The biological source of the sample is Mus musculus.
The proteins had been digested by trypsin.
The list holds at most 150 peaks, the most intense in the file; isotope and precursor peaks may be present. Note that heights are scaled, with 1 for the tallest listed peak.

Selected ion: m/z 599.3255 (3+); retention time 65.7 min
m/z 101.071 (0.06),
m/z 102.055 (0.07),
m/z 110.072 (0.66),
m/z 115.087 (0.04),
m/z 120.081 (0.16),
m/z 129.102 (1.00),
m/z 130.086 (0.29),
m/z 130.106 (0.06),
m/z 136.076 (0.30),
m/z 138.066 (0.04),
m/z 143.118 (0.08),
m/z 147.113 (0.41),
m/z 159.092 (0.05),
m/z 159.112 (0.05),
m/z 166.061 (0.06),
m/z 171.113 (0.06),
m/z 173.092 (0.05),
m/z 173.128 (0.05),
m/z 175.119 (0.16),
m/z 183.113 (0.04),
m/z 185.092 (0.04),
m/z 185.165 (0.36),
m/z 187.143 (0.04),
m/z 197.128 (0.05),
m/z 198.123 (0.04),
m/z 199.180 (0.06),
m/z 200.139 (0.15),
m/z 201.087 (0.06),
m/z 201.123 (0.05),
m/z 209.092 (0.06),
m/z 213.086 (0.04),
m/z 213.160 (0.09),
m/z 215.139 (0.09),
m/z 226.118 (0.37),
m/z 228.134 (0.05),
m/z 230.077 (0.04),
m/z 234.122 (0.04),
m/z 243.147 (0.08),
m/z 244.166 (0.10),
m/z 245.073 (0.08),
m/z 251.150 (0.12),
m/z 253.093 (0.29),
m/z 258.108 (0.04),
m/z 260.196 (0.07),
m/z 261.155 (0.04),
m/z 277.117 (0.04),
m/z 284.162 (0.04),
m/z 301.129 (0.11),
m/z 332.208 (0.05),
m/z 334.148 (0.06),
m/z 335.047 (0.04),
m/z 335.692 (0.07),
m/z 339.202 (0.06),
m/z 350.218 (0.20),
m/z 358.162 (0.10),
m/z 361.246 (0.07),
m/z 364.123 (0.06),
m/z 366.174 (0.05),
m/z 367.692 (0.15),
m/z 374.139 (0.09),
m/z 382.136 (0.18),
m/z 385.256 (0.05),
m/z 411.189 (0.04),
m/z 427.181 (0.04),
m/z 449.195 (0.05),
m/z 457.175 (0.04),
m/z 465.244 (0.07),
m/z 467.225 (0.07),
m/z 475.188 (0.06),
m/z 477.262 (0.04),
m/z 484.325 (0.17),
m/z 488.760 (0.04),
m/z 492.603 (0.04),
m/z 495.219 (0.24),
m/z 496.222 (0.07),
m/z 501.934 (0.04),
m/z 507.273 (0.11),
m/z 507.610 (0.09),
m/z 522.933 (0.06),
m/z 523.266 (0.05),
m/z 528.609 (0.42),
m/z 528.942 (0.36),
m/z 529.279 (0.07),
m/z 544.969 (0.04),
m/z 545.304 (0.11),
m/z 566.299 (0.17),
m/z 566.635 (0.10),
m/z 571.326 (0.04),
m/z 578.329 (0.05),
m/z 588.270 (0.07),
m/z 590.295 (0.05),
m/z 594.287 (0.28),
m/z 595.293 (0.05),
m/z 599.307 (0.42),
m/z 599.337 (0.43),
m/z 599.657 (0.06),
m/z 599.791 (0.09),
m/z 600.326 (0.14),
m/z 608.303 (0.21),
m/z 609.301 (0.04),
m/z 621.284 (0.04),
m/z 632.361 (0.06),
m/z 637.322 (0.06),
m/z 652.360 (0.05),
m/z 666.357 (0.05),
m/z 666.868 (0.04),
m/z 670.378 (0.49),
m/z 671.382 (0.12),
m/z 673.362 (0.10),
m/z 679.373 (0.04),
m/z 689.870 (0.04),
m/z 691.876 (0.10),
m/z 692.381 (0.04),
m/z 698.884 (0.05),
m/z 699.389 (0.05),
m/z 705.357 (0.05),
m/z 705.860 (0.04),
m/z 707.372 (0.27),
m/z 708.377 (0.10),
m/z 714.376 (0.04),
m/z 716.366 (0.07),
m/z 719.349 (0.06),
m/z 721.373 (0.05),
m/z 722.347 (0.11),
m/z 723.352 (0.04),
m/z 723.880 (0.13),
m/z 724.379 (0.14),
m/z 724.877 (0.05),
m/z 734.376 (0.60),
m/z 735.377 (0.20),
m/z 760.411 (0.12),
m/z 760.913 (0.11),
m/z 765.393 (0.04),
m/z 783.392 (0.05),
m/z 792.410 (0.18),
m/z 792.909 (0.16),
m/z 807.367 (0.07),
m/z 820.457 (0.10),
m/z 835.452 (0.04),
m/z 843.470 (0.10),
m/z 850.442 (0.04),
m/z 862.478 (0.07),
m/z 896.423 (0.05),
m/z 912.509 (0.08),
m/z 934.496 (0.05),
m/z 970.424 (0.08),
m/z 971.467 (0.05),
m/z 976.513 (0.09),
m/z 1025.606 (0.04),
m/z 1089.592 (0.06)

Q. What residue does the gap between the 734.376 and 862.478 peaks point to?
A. The interval measures 128.102 and matches lysine (K), residue mass 128.095.

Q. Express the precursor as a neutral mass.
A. 1794.955 Da, where the mass equals 3 times (m/z − 1.00728).

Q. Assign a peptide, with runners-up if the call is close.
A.
* VLHDEILNKPM[+15.9949]ETLK	secure, 99%

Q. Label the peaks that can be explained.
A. immonium E at 102.055; immonium H at 110.072; y1-H2O at 129.102; y1-NH3 at 130.086; y1-H2O M+1 at 130.106; y1 at 147.113; a2 at 185.165; b2 at 213.160; y2 at 260.196; b3-H2O at 332.208; y6-CH4SO 2+ at 335.692; b3 at 350.218; int DEI at 358.162; y3 at 361.246; int HDE-H2O at 364.123; y6 2+ at 367.692; int PM[+15.9949]E at 374.139; int HDE at 382.136; b4 at 465.244; int PM[+15.9949]ET at 475.188; y8 2+ at 488.760; int LHDE at 495.219; int LHDE M+1 at 496.222; y13 3+ at 528.609; y13 3+ M+1 at 528.942; y13 3+ M+2 at 529.279; y9 2+ at 545.304; y14 3+ at 566.299; y14 3+ M+1 at 566.635; b10-H2O 2+ at 571.326; int PM[+15.9949]ETL at 588.270; b5 at 594.287; b5 M+1 at 595.293; y5 at 637.322; y11 2+ at 666.357; y6-CH4SO at 670.378; y6-CH4SO M+1 at 671.382; a6 at 679.373; y12-CH4SO 2+ at 691.876; y12-CH4SO 2+ M+1 at 692.381; b6 at 707.372; b6 M+1 at 708.377; y6-H2O at 716.366; y12 2+ at 723.880; y12 2+ M+1 at 724.379; y12 2+ M+2 at 724.877; y6 at 734.376; y6 M+1 at 735.377; y13-CH4SO 2+ at 760.411; y13-CH4SO 2+ M+1 at 760.913; y13-H2O 2+ at 783.392; y13 2+ at 792.410; y13 2+ M+1 at 792.909; b7 at 820.457; y7 at 862.478; y8-CH4SO at 912.509; b8 at 934.496; y8 at 976.513; y9 at 1089.592